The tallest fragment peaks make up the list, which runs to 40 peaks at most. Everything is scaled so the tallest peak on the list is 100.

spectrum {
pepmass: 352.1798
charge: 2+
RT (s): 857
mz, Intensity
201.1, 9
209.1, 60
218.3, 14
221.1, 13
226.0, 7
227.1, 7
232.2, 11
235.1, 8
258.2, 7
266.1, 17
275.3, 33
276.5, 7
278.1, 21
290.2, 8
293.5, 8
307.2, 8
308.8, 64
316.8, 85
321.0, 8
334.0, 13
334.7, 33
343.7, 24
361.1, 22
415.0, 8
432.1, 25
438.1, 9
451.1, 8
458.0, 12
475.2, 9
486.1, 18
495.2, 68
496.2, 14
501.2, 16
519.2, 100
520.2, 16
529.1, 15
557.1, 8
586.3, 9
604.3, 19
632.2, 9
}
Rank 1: AHGYGAK (secure, 99%)
Modified residues: none
Elemental formula: C31H46N10O9
Calculated mass: 702.3449 Da
Matched intensity: 41%
Backbone bonds with an ion: 6 of 6
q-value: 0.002
Source protein: Fructosamine kinase FrlD (frlD, O32153)
Protein positions: 184-190
Organism: Bacillus subtilis
Observed mass: 702.345 Da
Termini: one end was not made by the enzyme
Residues the ladder does not order: none
Peak annotations: y(2)-17 201.1, b(2) 209.1, y(2) 218.3, y(3)-17 258.2, b(3) 266.1, y(3) 275.3, y(6)^2+ 316.8, y(4) 438.1, b(5) 486.1, y(5) 495.2, y(5) 13C 496.2, b(6) 557.1, y(6) 632.2

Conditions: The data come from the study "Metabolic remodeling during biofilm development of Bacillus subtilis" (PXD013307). Organism(s): Bacillus subtilis subsp. subtilis NCIB 3610 = ATCC 6051 = DSM 10. The proteins were cleaved with trypsin. Method used for fragmentation: HCD. Fragment tolerance: 0.5 m/z.